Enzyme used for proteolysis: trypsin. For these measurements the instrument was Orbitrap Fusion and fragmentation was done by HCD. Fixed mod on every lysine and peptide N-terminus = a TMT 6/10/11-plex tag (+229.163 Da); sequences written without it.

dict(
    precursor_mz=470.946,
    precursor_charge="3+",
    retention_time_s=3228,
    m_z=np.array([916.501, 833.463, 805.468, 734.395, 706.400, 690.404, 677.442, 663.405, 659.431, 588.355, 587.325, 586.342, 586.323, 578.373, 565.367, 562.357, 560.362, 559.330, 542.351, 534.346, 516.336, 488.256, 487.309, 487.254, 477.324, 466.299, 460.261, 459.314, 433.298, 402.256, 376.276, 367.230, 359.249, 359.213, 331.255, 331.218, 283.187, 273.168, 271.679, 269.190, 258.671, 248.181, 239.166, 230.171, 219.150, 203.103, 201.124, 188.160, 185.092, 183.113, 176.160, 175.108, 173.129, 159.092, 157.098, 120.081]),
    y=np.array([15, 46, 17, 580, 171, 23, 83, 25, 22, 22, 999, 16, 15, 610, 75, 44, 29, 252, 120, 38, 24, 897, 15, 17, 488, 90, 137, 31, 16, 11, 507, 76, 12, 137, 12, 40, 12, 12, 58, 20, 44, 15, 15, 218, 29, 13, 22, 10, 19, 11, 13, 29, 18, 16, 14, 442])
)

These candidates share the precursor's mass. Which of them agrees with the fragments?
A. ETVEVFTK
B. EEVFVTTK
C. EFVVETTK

B, sequence EEVFVTTK. Matched fragment ions of the b and y series: 6 for A, 10 for B and 6 for C.

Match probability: 99%
Peak annotations: b3 587.33 | b2 488.26 | y3 578.37 | b4 734.40 | y1 376.28 | y2 477.32 | imm(F) 120.08 | a3 559.33 | intact tag 230.17 | a4 706.40 | b1 359.21 | a2 460.26 | y4 677.44 | b5 833.46 | a1 331.22 | y2-18 459.31 | y3-18 560.36 | TT-28 internal 175.11 | y4-18 659.43 | VT internal 201.12 | TT-18 internal 185.09 | VT-28 internal 173.13 | a5 805.47 | y2(2+) 239.17 | b6-18 916.50 | TT internal 203.10 | y1-17 359.25 | VT-18 internal 183.11